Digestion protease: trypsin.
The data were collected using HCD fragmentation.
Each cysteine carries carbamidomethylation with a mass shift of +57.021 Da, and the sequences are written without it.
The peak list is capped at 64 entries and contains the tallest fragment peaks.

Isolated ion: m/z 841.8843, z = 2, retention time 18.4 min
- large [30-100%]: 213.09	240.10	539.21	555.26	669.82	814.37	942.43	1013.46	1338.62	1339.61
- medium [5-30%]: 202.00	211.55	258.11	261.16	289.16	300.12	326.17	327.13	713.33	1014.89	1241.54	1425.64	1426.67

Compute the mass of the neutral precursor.
It is 1681.754 Da, since (m/z − 1.00728) × 2 gives that value.

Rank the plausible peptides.
- EQSPDIAQCVHENR (prob. 99%)

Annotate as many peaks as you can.
213.09 is internal-PD, 240.10 is b2-H2O, 258.11 is b2, 289.16 is y2, 300.12 is internal-SPD, 326.17 is internal-PDI, 327.13 is b3-H2O, 539.21 is b5-H2O, 555.26 is y4, 669.82 is y11++, 713.33 is y12++, 814.37 is y6, 942.43 is y7, 1013.46 is y8, 1338.62 is y11, 1425.64 is y12

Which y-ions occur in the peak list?
y2, y4, y6, y7, y8, y11 and y12.

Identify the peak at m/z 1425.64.
m/z 1425.64 represents y12, namely the last 12 residues (SPDIAQCVHENR), charge 1+.

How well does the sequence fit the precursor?
The mass error is +3.7 ppm, as the calculated m/z is 841.8812.

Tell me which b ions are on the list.
b2.